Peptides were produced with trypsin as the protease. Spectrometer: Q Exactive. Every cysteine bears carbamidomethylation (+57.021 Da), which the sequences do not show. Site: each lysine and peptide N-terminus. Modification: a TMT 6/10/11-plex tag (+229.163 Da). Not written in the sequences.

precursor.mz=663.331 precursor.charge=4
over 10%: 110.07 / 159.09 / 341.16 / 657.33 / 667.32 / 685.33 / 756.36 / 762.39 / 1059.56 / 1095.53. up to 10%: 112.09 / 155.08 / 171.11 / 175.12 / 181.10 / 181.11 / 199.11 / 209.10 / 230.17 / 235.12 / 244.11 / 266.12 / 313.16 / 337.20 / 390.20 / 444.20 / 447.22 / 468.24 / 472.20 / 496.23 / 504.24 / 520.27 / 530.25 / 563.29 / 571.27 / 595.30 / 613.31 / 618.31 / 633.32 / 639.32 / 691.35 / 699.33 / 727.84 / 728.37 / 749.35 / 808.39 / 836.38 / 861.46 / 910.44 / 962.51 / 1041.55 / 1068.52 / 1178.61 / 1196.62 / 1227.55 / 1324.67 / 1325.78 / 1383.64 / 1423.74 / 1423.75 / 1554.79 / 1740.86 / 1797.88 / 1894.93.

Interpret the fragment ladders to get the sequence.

From precursor m/z 663.331 and charge 4+, the neutral mass comes to 2649.295 Da.

Series: y; read from: C-terminus; start: water plus a proton (19.018):
y1 175.12: +156.10 = R
y ion 563.29: +388.17 = a stretch of undetermined residues
y ion 691.35: +128.06 = Q
y ion 762.39: +71.04 = A
y ion 861.46: +99.07 = V
y ion 962.51: +101.05 = T
y ion 1059.56: +97.05 = P
y ion 1196.62: +137.06 = H
y ion 1324.67: +128.05 = tentatively Q, or A + G, order unknown
y ion 1423.74: +99.07 = V
y ion 1554.79: +131.05 = M
y ion 1740.86: +186.07 = W
y ion 1797.88: +57.02 = G
y ion 1894.93: +97.05 = P
From the final y ion to the whole peptide (MH+): 755.37 = a stretch of undetermined residues

From the N-terminus, the b series, with one proton (1.007) as its origin:
b1 390.20: +389.19 = C(+57.02) with the terminal +229.16
b2 447.22: +57.02 = G
b4 685.33: +238.11 = tentatively H + T, order unknown
b5 756.36: +71.03 = A
b7 910.44: +154.08 = tentatively G + P, order unknown
b9 1227.55: +317.11 = tentatively M + W, order unknown
b ion 1383.64: +156.09 = tentatively R, or G + V, order unknown

b 1383.64 plus y 1324.67 differs from the neutral mass plus two protons by 57.00 = G
b 1383.64 plus y 1196.62 differs from the neutral mass plus two protons by 71.05 = A

Reading, N- to C-terminus: CG<238.11>APGWMVGAHPTVAQ<388.17>R (unresolved stretches are given as masses).

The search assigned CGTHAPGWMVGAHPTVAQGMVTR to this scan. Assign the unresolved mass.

- TH: calculated 238.107, observed 238.11
- GMVT: calculated 388.178, observed 388.17
The whole peptide comes to 2649.293 Da, against 2649.295 measured.

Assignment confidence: 99%
Ion assignments:
| m/z | ion |
|---|---|
| 110.07 | H immonium |
| 112.09 | R-NH3 immonium |
| 155.08 | internal-PG |
| 159.09 | W immonium |
| 171.11 | internal-VA |
| 175.12 | y1 |
| 181.10 | internal-PT-H2O |
| 181.11 | internal-HA-CO |
| 199.11 | internal-PT |
| 209.10 | internal-HA |
| 230.17 | cleaved tag |
| 235.12 | internal-HP |
| 244.11 | internal-GW |
| 266.12 | internal-GAH |
| 341.16 | internal-PGW |
| 390.20 | b1 |
| 447.22 | b2 |
| 472.20 | internal-PGWM |
| 520.27 | a3 |
| 563.29 | y5 |
| 571.27 | internal-PGWMV |
| 657.33 | a4 |
| 667.32 | b4-H2O |
| 685.33 | b4 |
| 691.35 | y6 |
| 727.84 | b12²⁺ |
| 728.37 | a5 |
| 756.36 | b5 |
| 762.39 | y7 |
| 861.46 | y8 |
| 910.44 | b7 |
| 962.51 | y9 |
| 1041.55 | y10-H2O |
| 1059.56 | y10 |
| 1178.61 | y11-H2O |
| 1196.62 | y11 |
| 1227.55 | b9 |
| 1324.67 | y13 |
| 1383.64 | b11 |
| 1423.74 | y14 |
| 1554.79 | y15 |
| 1740.86 | y16 |
| 1797.88 | y17 |
| 1894.93 | y18 |